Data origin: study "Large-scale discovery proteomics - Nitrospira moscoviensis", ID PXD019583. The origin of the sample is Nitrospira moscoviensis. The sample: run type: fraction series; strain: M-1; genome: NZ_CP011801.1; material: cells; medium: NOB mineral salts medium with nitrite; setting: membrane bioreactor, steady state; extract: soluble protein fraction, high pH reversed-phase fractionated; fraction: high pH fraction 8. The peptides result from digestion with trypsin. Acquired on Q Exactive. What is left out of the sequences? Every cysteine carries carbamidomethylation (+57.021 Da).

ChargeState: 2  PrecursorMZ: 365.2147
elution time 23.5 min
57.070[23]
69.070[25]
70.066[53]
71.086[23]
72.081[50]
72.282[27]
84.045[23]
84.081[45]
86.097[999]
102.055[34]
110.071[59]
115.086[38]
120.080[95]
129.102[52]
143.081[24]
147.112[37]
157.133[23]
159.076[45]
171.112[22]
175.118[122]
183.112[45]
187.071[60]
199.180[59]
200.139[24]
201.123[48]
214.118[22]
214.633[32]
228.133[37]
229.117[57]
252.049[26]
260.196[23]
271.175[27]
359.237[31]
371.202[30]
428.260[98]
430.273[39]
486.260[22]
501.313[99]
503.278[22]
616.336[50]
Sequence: LDAAALR, 99%
Mods: none; Calculated monoisotopic mass: 728.4181 Da; Share of listed intensity explained: 62%; Cleavages seen: 5 of 6; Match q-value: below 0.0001; Taxon: Nitrospira moscoviensis; Stretches of unproven order: A5-L6
Fragment annotation:
* 175.118 = y1
* 359.237 = y3
* 430.273 = y4
* 501.313 = y5
* 616.336 = y6
* 229.117 = b2
* 271.175 = y2-NH3
* 201.123 = a2
* 115.086 = internal AA-CO
* 143.081 = internal AA
* 159.076 = internal DA-CO
* 187.071 = internal DA
* 214.118 = internal AAA
* 86.097 = imm. L/I